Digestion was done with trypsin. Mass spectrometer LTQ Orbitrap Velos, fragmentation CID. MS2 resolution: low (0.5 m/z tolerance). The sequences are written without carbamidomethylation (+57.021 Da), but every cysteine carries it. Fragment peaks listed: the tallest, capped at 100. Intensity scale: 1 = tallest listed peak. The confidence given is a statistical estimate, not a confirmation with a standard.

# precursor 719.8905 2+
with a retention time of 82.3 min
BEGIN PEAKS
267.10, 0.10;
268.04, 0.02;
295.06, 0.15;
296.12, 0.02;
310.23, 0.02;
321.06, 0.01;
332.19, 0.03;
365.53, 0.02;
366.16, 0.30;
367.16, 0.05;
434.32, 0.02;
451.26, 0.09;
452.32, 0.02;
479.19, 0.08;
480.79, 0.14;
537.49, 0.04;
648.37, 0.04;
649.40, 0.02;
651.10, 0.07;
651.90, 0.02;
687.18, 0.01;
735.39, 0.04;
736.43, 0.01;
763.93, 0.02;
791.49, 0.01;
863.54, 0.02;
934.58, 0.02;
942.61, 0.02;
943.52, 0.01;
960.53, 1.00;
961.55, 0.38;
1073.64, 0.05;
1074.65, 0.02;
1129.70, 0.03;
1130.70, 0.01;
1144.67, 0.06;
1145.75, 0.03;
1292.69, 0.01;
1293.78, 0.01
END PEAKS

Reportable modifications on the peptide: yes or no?
Nope.

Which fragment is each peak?
y2+ = 310.23 | y5+ = 648.37 | y6+ = 735.39 | y7+ = 863.54 | y8+ = 960.53 | y8++ = 480.79 | y9+ = 1073.64 | y9++ = 537.49 | y10+ = 1144.67 | b2+ = 295.06 | b3+ = 366.16 | b4+ = 479.19 | b7+ = 791.49 | b10+ = 1129.70 | b11+ = 1292.69 | a2+ = 267.10 | a4+ = 451.26 | b3+ isotope = 367.16 | y5+ isotope = 649.40 | y6+ isotope = 736.43 | y8+ isotope = 961.55 | y9+ isotope = 1074.65 | b10+ isotope = 1130.70 | y10+ isotope = 1145.75 | b11+ isotope = 1293.78

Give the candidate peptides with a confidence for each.
FFALPQSPQIYK, 99%

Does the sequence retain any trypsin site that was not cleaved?
No, none.

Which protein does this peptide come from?
Aspartate--tRNA ligase (aspS, Q601R4, Mesomycoplasma hyopneumoniae), residues 181 to 192.

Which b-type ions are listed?
b2, b3, b4, b7, b10 and b11.